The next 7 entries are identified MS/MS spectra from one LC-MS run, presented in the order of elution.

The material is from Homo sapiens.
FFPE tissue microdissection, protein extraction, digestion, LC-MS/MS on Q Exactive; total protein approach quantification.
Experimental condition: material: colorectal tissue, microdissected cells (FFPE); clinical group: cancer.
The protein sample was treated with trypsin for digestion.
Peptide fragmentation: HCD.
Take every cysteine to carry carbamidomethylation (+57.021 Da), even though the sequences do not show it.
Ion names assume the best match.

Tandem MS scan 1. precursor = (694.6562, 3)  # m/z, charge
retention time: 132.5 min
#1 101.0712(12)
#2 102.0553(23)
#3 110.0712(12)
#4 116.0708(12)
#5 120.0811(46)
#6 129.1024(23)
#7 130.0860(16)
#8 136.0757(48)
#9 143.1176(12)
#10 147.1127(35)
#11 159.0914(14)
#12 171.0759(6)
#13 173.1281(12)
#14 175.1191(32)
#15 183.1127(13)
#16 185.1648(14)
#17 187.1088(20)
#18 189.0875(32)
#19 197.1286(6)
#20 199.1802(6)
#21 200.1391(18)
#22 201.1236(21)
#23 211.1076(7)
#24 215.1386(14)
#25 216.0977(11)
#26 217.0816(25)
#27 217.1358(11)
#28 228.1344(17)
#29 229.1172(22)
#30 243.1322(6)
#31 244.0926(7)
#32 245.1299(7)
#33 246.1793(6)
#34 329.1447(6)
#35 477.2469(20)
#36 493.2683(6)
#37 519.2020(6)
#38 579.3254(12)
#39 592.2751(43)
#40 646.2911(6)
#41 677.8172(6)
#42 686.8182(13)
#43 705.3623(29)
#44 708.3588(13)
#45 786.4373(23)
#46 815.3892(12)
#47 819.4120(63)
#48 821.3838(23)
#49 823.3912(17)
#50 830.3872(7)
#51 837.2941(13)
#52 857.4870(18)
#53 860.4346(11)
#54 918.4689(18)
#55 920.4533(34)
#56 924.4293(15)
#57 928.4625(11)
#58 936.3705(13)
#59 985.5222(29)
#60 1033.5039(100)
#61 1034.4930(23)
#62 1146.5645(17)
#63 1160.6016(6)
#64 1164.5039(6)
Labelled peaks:
* 147.1127 = y1 +K
* 246.1793 = y2 +V
* 477.2469 = y4 +CA
* 592.2751 = y5 +D
* 705.3623 = y6 +I
* 819.4120 = y7 +N
* 918.4689 = y8 +V
* 1033.5039 = y9 +D
* 1146.5645 = y10 +I
* 189.0875 = b2 +ST
* 519.2020 = b5 +DSQ
* 837.2941 = b8 +CGT
* 936.3705 = b9 +V
* 1164.5039 = b11 +ID
* 129.1024 = y1-H2O
* 130.0860 = y1-NH3
* 171.0759 = b2-H2O
* 329.1447 = internal DVN
* 101.0712 = imm(Q)
Candidate: STDSQCGTVIDVNIDCAVK (confident)
Elemental formula: C83H140N24O34S2
Cleavages seen: 12 of 18
Protein: (E3-independent) E2 ubiquitin-conjugating enzyme (UBE2O, Q9C0C9)
Position in protein: 158-176
Order not fixed by the main ion series: S1-T2, D3-Q5, C6-T8, C16-A17

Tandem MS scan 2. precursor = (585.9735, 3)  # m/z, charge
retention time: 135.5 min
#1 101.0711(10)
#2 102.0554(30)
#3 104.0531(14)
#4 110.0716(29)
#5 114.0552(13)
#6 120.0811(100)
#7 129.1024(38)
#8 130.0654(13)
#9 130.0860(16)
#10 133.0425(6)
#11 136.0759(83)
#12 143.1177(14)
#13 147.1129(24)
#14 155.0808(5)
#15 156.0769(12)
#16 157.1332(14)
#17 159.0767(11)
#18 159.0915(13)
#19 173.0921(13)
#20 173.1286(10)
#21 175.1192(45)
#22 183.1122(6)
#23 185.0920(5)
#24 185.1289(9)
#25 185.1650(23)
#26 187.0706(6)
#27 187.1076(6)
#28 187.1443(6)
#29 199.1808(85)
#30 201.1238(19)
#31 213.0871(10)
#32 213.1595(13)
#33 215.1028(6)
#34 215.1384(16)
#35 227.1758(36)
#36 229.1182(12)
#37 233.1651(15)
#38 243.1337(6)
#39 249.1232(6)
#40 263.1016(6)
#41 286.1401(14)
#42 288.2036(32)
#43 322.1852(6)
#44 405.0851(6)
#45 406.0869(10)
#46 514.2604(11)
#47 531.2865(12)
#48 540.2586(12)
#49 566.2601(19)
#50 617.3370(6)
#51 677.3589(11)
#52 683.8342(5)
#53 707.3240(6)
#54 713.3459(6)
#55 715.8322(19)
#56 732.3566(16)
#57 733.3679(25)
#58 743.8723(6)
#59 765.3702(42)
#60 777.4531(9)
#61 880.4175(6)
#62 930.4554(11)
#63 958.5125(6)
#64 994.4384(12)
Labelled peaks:
* 147.1129 = y1 +K
* 880.4175 = y7
* 994.4384 = y8 +N
* 566.2601 = y9²⁺ +H
* 715.8322 = y12²⁺ +DAI
* 765.3702 = y13²⁺ +V
* 227.1758 = b2 +LL
* 129.1024 = y1-H2O
* 130.0860 = y1-NH3
* 930.4554 = y8-CH4SO
* 683.8342 = y12-CH4SO²⁺
* 707.3240 = y12-NH3²⁺
* 733.3679 = y13-CH4SO²⁺
* 732.3566 = b13-NH3²⁺
* 199.1808 = a2
* 286.1401 = internal VDA
* 322.1852 = internal AIH
* 101.0711 = imm(Q)
* 102.0554 = imm(E)
* 104.0531 = imm(M)
* 110.0716 = imm(H)
Candidate: LLVDAIHNQLTDM(ox)EK (probable)
Elemental formula: C75H126N20O26S
Cleavages seen: 6 of 14
Protein: Ufm1-specific protease 2 (UFSP2, Q9NUQ7)
Position in protein: 168-182
Order not fixed by the main ion series: D4-I6, Q9-E14

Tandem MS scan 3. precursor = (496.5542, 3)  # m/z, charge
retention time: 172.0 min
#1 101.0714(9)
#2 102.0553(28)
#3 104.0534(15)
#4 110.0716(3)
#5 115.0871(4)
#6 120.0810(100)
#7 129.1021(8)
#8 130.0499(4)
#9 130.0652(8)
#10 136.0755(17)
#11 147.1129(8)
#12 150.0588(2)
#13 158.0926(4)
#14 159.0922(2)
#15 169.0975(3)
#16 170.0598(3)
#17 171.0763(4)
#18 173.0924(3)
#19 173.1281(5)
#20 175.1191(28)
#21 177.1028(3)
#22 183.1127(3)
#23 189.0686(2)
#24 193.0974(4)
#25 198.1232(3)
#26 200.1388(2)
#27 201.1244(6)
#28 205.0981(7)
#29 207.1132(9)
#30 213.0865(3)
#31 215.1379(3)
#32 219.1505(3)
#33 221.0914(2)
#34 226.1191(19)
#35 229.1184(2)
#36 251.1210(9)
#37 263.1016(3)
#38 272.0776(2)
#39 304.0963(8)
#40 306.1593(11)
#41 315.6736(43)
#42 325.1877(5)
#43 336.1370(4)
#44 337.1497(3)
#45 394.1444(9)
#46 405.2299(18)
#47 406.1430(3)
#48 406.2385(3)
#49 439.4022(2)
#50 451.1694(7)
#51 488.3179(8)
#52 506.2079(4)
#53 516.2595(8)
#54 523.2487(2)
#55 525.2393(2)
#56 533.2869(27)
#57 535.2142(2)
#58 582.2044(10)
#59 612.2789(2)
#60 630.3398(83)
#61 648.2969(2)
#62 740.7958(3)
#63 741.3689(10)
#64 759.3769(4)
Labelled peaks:
* 175.1191 = y1 +R
* 306.1593 = y2 +M
* 405.2299 = y3 +V
* 533.2869 = y4 +Q
* 630.3398 = y5 +P
* 315.6736 = y5²⁺
* 759.3769 = y6 +E
* 394.1444 = b3 +MFD
* 582.2044 = b5 +MG
* 158.0926 = y1-NH3
* 516.2595 = y4-NH3
* 741.3689 = y6-H2O
* 251.1210 = a2
* 177.1028 = internal GF-CO
* 189.0686 = internal MG
* 198.1232 = internal PQ-CO
* 205.0981 = internal GF
* 226.1191 = internal PQ
* 263.1016 = internal FD
* 304.0963 = internal DMG
* 325.1877 = internal PQV
* 336.1370 = internal MGF
* 101.0714 = imm(Q)
* 102.0553 = imm(E)
* 104.0534 = imm(M)
* 120.0810 = imm(F)
Candidate: MFDMGFEPQVMR (confident)
Elemental formula: C65H98N16O18S3
Cleavages seen: 8 of 11
Protein: Probable ATP-dependent RNA helicase DDX46 (DDX46, Q7L014)
Position in protein: 534-545
Order not fixed by the main ion series: M1-D3, M4-G5

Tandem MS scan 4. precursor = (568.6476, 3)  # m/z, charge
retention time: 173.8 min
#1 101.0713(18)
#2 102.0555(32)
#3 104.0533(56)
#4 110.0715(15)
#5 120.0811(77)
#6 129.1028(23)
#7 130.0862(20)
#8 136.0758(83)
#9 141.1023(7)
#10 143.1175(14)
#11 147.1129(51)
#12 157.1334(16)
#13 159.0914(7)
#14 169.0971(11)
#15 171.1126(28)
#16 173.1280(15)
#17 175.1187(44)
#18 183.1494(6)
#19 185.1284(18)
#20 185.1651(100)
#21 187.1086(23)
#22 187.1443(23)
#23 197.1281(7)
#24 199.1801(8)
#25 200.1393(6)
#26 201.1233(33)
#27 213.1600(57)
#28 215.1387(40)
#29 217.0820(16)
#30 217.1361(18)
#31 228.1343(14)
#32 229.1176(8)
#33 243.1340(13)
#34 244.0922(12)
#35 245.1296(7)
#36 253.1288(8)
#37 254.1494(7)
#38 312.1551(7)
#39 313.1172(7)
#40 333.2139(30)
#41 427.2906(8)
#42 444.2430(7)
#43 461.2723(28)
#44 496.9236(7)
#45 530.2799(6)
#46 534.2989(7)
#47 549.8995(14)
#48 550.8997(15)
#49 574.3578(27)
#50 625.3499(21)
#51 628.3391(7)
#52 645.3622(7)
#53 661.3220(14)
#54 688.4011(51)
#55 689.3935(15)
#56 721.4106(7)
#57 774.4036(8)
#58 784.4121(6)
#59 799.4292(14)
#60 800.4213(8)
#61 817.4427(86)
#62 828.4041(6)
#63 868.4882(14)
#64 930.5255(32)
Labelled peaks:
* 147.1129 = y1 +K
* 333.2139 = y3 +SV
* 461.2723 = y4 +Q
* 574.3578 = y5 +I
* 688.4011 = y6 +N
* 817.4427 = y7 +E
* 930.5255 = y8 +I
* 213.1600 = b2 +LV
* 427.2906 = b4 +IT
* 774.4036 = b7 +SEM
* 129.1028 = y1-H2O
* 130.0862 = y1-NH3
* 444.2430 = y4-NH3
* 799.4292 = y7-H2O
* 800.4213 = y7-NH3
* 625.3499 = b6-H2O
* 185.1651 = a2
* 169.0971 = internal SV-H2O
* 187.1086 = internal SV
* 187.1443 = internal IT-CO
* 197.1281 = internal IT-H2O
* 200.1393 = internal NI-CO
* 215.1387 = internal IT
* 217.0820 = internal SE
* 228.1343 = internal NI
* 243.1340 = internal IE
* 244.0922 = internal EN
* 101.0713 = imm(Q)
* 102.0555 = imm(E)
* 104.0533 = imm(M)
Candidate: LVITSEMIENIQSVK (confident)
Elemental formula: C74H130N18O25S
Cleavages seen: 9 of 14
Protein: Cystic fibrosis transmembrane conductance regulator (CFTR, P13569)
Position in protein: 259-273
Order not fixed by the main ion series: L1-V2, I3-T4, S5-M7, S13-V14

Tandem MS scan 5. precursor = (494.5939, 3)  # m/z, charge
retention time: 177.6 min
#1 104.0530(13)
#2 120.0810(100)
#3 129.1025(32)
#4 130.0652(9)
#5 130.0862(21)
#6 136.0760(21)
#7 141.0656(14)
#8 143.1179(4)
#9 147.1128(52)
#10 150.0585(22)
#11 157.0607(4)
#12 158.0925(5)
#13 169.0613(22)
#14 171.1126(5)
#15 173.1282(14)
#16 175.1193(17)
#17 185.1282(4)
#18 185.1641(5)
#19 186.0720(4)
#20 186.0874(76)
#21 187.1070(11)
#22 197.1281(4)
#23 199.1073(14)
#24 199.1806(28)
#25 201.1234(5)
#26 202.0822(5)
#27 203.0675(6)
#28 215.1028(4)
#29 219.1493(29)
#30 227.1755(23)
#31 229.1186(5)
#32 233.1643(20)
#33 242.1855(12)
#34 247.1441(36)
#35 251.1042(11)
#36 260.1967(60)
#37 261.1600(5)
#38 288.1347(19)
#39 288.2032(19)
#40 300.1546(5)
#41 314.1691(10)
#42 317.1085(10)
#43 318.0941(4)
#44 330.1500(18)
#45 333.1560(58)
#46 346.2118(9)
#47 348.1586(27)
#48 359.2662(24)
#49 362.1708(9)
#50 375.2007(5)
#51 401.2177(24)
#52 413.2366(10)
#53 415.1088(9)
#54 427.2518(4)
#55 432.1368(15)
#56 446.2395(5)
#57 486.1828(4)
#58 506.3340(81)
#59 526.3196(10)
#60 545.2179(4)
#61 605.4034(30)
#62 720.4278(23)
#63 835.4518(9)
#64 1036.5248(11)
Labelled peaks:
* 147.1128 = y1 +K
* 260.1967 = y2 +L
* 359.2662 = y3 +V
* 506.3340 = y4 +F
* 605.4034 = y5 +V
* 720.4278 = y6 +D
* 835.4518 = y7 +N(deam)
* 1036.5248 = y9 +NS
* 186.0874 = b2 +AN
* 333.1560 = b3 +F
* 446.2395 = b4 +L
* 129.1025 = y1-H2O
* 130.0862 = y1-NH3
* 242.1855 = y2-H2O
* 169.0613 = b2-NH3
* 158.0925 = a2
* 187.1070 = internal DV-CO
* 202.0822 = internal NS
* 203.0675 = internal SN(deam)
* 215.1028 = internal DV
* 219.1493 = internal VF-CO
* 233.1643 = internal FL-CO
* 247.1441 = internal VF
* 261.1600 = internal FL
* 317.1085 = internal NSN(deam)
* 318.0941 = internal SN(deam)D
* 346.2118 = internal VFV
* 362.1708 = internal DVF
* 375.2007 = internal NFL
* 432.1368 = internal NSN(deam)D
* 120.0810 = imm(F)
Candidate: ANFLNSN(deam)DVFVLK (probable); else ANFLN(deam)SNDVFVLK (unlikely)
Localization is not certain.
Elemental formula: C68H104N16O21
Cleavages seen: 10 of 12
Protein: Villin-1 (VIL1, P09327)
Position in protein: 537-549
Order not fixed by the main ion series: A1-N2, N5-S6

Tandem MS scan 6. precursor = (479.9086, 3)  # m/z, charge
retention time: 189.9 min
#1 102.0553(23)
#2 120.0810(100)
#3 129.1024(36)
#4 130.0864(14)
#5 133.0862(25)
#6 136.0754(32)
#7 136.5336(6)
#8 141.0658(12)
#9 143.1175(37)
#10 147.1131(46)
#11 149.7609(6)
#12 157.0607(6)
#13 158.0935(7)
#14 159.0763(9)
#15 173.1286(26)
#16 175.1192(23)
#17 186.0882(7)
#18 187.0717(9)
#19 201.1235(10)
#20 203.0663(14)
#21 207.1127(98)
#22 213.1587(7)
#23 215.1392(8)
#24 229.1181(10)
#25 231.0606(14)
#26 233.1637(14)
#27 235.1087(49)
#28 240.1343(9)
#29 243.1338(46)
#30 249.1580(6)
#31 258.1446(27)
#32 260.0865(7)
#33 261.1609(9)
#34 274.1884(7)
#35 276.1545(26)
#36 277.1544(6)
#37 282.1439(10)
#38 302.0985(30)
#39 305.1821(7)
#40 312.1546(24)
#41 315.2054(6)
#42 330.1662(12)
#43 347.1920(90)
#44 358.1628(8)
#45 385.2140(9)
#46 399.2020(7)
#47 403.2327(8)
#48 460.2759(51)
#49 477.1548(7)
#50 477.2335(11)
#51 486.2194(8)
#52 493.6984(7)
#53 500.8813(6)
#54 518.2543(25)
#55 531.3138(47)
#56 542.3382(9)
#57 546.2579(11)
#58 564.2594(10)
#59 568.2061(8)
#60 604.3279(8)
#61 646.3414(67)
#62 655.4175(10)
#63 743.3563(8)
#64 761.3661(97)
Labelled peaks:
* 147.1131 = y1 +K
* 276.1545 = y2 +E
* 347.1920 = y3 +A
* 460.2759 = y4 +L
* 531.3138 = y5 +A
* 646.3414 = y6 +D
* 761.3661 = y7 +D
* 235.1087 = b2 +SF
* 477.2335 = b4 +LE
* 564.2594 = b5 +S
* 129.1024 = y1-H2O
* 130.0864 = y1-NH3
* 258.1446 = y2-H2O
* 330.1662 = y3-NH3
* 743.3563 = y7-H2O
* 546.2579 = b5-H2O
* 207.1127 = a2
* 159.0763 = internal DA-CO
* 173.1286 = internal SI-CO
* 187.0717 = internal DA
* 201.1235 = internal SI
* 203.0663 = internal DD-CO
* 215.1392 = internal LE-CO
* 229.1181 = internal ID
* 231.0606 = internal DD
* 233.1637 = internal FL-CO
* 243.1338 = internal LE
* 261.1609 = internal FL
* 302.0985 = internal DDA
* 102.0553 = imm(E)
* 120.0810 = imm(F)
Candidate: SFLESIDDALAEK (confident)
Elemental formula: C63H100N14O24
Cleavages seen: 10 of 12
Protein: TGF-beta-activated kinase 1 and MAP3K7-binding protein 1 (TAB1, Q15750)
Position in protein: 116-128
Order not fixed by the main ion series: S1-F2, L3-E4

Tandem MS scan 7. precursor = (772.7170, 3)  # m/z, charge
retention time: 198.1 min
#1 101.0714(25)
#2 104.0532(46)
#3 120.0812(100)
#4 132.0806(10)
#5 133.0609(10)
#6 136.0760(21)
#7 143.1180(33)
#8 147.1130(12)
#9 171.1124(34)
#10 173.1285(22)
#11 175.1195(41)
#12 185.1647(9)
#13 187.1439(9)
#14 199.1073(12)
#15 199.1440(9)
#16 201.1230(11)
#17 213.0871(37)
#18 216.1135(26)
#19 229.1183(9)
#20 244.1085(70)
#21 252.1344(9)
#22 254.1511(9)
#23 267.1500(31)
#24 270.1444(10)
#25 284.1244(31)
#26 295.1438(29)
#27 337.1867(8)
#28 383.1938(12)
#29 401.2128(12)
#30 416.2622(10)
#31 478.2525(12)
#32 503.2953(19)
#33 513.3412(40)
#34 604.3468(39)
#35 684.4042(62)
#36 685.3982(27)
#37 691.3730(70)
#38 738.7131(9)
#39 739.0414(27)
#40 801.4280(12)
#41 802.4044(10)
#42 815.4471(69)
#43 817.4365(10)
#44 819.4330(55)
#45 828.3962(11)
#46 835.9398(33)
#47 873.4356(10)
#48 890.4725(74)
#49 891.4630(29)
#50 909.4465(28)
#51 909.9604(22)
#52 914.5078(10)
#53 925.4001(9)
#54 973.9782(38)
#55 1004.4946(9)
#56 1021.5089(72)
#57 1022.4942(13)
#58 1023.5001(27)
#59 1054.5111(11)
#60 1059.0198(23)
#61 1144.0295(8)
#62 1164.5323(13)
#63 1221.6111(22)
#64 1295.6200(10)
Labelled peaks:
* 175.1195 = y1 +R
* 416.2622 = y3 +IQ
* 503.2953 = y4 +S
* 604.3468 = y5 +T
* 691.3730 = y6 +S
* 819.4330 = y7 +Q
* 890.4725 = y8 +A
* 1021.5089 = y9 +M
* 1221.6111 = y11 +SI
* 835.9398 = y16²⁺
* 244.1085 = b2 +GW
* 1295.6200 = b13
* 337.1867 = y6-H2O²⁺
* 801.4280 = y7-H2O
* 802.4044 = y7-NH3
* 401.2128 = y7-H2O²⁺
* 873.4356 = y8-NH3
* 1004.4946 = y9-NH3
* 1164.5323 = b12-H2O
* 216.1135 = a2
* 173.1285 = internal LS-CO
* 201.1230 = internal LS
* 252.1344 = internal GPP
* 101.0714 = imm(Q)
* 104.0532 = imm(M)
Candidate: GWETDGPPAALSIMAQSTSIQR (confident)
Elemental formula: C99H158N28O34S
Cleavages seen: 11 of 21
Protein: E3 ubiquitin-protein ligase UBR4 (UBR4, Q5T4S7)
Position in protein: 499-520
Order not fixed by the main ion series: G1-W2, E3-G6, P7-L11, S12-I13, I20-Q21